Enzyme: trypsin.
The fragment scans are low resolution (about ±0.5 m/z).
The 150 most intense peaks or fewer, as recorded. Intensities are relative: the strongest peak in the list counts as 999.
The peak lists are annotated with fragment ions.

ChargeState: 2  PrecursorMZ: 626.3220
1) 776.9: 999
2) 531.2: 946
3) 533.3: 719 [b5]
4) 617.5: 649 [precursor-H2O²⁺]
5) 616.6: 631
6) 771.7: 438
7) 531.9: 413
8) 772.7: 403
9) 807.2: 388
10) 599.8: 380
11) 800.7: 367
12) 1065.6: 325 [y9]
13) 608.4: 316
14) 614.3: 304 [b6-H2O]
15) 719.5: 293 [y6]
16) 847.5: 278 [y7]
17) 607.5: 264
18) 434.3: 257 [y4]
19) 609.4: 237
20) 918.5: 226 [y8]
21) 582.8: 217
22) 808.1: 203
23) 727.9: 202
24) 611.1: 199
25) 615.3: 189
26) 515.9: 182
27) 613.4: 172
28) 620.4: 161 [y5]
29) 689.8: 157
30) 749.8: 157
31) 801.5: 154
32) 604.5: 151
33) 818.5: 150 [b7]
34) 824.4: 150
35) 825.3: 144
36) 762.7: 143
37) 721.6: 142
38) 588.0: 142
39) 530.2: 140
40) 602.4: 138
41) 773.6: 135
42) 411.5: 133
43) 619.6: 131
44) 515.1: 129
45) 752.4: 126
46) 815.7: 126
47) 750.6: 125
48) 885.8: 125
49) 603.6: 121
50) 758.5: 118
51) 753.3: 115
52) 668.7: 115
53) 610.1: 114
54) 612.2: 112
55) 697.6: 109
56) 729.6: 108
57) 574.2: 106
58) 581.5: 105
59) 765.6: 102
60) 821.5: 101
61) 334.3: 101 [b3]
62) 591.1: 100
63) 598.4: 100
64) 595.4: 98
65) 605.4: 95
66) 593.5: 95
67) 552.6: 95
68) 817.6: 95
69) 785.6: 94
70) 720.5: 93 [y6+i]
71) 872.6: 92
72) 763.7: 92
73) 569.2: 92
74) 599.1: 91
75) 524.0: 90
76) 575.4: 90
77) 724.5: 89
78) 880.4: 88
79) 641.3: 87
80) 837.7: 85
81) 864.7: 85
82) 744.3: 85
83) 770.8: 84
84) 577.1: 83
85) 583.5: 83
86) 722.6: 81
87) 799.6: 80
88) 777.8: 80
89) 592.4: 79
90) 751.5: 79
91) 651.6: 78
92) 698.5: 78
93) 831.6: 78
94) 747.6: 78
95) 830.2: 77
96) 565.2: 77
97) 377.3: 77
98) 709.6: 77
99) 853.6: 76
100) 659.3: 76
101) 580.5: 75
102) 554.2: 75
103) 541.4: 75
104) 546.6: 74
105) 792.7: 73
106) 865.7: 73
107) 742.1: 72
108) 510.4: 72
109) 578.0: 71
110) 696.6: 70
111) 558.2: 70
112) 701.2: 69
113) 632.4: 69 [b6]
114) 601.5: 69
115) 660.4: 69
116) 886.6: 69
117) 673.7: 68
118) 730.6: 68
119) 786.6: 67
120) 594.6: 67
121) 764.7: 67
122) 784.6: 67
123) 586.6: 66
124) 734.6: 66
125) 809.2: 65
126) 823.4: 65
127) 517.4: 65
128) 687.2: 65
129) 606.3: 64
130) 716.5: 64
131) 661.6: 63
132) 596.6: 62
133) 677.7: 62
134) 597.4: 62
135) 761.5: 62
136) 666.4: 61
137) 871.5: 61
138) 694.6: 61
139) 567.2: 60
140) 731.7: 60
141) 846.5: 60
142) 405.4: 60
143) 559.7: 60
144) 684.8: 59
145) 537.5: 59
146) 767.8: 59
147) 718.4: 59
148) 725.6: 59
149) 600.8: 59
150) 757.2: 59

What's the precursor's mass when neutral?
The m/z less the proton mass (1.00728), all multiplied by 2, is 1250.629 Da.

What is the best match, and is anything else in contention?
SVFAQVWGTEK (prob. 99%)

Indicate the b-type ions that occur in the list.
b3, b5, b6 and b7.

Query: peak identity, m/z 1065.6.
For m/z 1065.6, the assignment is y9: the last 9 residues (FAQVWGTEK), charge 1+.

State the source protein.
Phytanoyl-CoA dioxygenase (A0A8W8MKT7), residues 86 to 96; the same sequence is also encoded elsewhere (other genes: 2).

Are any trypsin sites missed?
It has none.